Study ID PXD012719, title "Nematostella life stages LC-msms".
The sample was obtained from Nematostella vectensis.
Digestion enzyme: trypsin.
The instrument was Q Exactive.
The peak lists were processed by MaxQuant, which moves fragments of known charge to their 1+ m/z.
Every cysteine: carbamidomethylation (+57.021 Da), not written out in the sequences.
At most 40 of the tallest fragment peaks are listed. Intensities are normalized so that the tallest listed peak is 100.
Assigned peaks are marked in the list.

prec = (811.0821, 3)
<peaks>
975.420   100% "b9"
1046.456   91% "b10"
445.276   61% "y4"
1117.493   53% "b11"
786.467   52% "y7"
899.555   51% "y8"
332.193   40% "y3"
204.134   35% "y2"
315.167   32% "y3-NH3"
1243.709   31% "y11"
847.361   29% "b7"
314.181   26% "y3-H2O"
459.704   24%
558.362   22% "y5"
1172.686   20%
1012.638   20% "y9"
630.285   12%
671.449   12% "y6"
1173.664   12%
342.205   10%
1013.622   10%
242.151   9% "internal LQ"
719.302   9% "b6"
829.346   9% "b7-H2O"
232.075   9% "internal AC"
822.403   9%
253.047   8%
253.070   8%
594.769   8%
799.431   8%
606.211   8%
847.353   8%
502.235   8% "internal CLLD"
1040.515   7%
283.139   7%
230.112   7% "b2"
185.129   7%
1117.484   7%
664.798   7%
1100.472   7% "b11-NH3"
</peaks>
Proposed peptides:
- QTSCELQAGAAAACLLDLIIQGK, firm
Modifications: only the fixed ones
Molecular formula: C102H175N29O35S2
Calculated monoisotopic mass: 2430.2247 Da
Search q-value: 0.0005
Protein match: Uncharacterized protein (NEMVEDRAFT_v1g247874, A7SX05)
Location: 68-90
Residues whose order the peaks leave open: Q1-T2, S3-L6, A8-G9, A13-C14, G22-K23